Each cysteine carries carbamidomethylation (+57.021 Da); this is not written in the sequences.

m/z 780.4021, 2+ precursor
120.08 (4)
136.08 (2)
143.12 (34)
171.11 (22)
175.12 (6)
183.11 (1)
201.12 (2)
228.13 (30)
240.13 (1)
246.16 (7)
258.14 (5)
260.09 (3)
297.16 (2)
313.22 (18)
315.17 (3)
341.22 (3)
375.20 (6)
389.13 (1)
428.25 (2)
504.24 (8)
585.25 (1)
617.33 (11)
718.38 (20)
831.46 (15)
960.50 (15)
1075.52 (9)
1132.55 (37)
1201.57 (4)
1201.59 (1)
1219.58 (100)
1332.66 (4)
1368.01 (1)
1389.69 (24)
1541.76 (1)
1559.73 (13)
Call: AVGISGDELTLEEAR
Assignment confidence: secure
Mods: none | Formula: C65H110N18O26 | Calculated monoisotopic mass: 1558.7839 Da | Explained intensity: 94% | Order not fixed by the main ion series: A1-V2
Matched peaks:
y11: 1219.58
y10: 1132.55
a2: 143.12
b3: 228.13
y13: 1389.69
b2: 171.11
y6: 718.38
a4: 313.22
y8: 960.50
y7: 831.46
y5: 617.33
y9: 1075.52
y4: 504.24
y2: 246.16
y3: 375.20
y1: 175.12
internal GIS: 258.14
y11-H2O: 1201.57
y12: 1332.66
b4: 341.22
internal GISG: 315.17
internal SGD: 260.09
internal IS: 201.12
b5: 428.25
internal IS-H2O: 183.11
internal GIS-H2O: 240.13
internal SGDE: 389.13

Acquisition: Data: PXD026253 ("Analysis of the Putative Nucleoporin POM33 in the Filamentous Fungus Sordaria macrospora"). The specimen is from Sordaria macrospora. The sample: material: mycelium; medium: biomalt maize medium (BMM), liquid; time: 3 days growth; extract: anti-TagRFP-T pulldown, in-gel tryptic digest. Digested with trypsin. For these measurements the instrument was Q Exactive HF. These are deconvoluted peaks, so an ion of higher charge, the precursor included, can appear at its 1+ m/z.